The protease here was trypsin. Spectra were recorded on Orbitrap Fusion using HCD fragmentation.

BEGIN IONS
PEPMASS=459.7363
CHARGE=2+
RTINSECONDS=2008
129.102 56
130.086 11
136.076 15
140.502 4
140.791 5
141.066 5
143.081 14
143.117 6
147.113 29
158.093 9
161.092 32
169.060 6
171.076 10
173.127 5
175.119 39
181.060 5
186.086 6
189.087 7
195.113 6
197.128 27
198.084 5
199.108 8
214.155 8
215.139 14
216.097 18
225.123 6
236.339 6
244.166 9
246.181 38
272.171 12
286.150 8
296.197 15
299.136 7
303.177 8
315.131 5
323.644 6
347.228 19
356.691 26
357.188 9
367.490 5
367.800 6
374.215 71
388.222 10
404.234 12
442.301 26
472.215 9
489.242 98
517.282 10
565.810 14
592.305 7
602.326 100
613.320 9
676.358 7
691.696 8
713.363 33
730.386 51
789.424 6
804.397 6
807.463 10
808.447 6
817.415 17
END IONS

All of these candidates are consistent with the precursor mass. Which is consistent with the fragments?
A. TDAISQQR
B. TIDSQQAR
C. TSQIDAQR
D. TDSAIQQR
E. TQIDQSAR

Option C.

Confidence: 0.99
Fragment matches: y(1) = 175.119 | y(2) = 303.177 | y(3) = 374.215 | y(4) = 489.242 | y(5) = 602.326 | y(6) = 730.386 | y(7) = 817.415 | b(2) = 189.087 | y(1)-NH3 = 158.093 | y(2)-NH3 = 286.150 | y(3)-NH3 = 357.188 | y(4)-NH3 = 472.215 | y(6)-NH3 = 713.363 | y(6)-H2O^2 = 356.691 | b(2)-H2O = 171.076 | b(3)-H2O = 299.136 | a(2) = 161.092 | internal SQ = 216.097 | internal DAQ = 315.131